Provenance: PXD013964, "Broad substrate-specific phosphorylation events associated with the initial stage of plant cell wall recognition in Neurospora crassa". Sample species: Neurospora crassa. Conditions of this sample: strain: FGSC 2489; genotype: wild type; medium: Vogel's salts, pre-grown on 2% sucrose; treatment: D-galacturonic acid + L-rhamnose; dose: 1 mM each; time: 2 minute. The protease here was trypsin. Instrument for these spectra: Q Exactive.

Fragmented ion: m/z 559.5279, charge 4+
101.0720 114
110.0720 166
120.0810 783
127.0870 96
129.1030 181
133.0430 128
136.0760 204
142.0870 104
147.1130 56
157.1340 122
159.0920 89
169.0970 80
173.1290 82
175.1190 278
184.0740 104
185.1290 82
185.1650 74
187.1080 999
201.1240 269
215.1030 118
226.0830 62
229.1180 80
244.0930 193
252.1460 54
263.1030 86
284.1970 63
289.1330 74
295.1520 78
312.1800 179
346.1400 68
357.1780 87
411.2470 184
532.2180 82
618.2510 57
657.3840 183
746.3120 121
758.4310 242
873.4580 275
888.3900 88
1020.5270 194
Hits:
1) DVC(cam)KDQIQDIFDTVFVHR 99%
PTMs: carbamidomethylation on C3; Mass error: +1.6 ppm; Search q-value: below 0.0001; Species: Neurospora crassa; Measured neutral mass: 2234.082 Da
Assignments: a2 at 187.1080, immonium F at 120.0810, y1 at 175.1190, y7 at 873.4580, int TV at 201.1240, y6 at 758.4310, y8 at 1020.5270, int DQ at 244.0930, y3 at 411.2470, y5 at 657.3840, y2 at 312.1800, immonium H at 110.0720, immonium C(cam) at 133.0430, b6 at 746.3120, b2 at 215.1030, immonium Q at 101.0720, int DQI at 357.1780, int FD at 263.1030, int C(cam)KDQ at 532.2180, int TV-28 at 173.1290, int DI at 229.1180, y2-17 at 295.1520, int C(cam)K at 289.1330, b5 at 618.2510